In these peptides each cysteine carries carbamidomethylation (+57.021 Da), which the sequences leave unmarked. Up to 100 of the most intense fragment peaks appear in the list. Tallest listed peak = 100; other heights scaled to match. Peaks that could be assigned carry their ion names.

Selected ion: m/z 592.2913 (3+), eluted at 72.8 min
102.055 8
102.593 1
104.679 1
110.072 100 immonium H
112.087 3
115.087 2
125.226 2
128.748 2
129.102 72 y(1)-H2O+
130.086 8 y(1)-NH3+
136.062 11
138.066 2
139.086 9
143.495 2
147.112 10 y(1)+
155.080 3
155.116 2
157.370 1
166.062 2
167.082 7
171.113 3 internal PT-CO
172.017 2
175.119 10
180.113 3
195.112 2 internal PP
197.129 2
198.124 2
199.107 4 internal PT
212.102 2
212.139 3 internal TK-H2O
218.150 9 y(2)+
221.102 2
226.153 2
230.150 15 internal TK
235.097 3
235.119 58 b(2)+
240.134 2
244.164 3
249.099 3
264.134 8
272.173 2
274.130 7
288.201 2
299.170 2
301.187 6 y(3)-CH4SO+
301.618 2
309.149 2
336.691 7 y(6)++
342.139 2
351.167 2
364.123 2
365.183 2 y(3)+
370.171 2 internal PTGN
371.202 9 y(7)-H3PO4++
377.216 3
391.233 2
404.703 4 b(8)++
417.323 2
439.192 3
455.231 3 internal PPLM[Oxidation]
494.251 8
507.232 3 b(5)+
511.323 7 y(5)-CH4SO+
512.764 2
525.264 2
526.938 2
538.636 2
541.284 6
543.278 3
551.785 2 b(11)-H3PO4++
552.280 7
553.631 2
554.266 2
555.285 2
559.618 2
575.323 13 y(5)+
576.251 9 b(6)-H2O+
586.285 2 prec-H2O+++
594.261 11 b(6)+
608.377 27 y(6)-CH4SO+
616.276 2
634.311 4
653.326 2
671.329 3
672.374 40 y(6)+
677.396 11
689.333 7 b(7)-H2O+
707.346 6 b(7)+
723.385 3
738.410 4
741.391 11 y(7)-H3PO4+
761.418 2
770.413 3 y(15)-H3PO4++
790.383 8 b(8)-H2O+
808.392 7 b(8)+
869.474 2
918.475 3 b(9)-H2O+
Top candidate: HPTGNSITKS[Phospho]PPLM[Oxidation]AK
Estimated confidence: 0.99
Mods: phosphorylation on S10 and oxidation on M14; Chemical formula: C73H124N21O26PS; Calculated monoisotopic mass: 1773.8485 Da; Matched intensity: 70%; Bond coverage: 10 of 15; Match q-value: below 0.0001; Protein match: DENN domain-containing protein 4C (DENND4C, Q5VZ89); Position in protein: 732-747; Observed mass: 1773.852 Da; Residues whose order the peaks leave open: H1-P2, T3-N5, K9-S10, P12-L13

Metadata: Sample source (organism): Homo sapiens. Sample details: health: multiple myeloma; strain: AMO-1; extract: phosphopeptide enrichment (Fe3+-IMAC). The protein sample was treated with trypsin for digestion. Spectra were recorded on Q Exactive Plus using HCD fragmentation.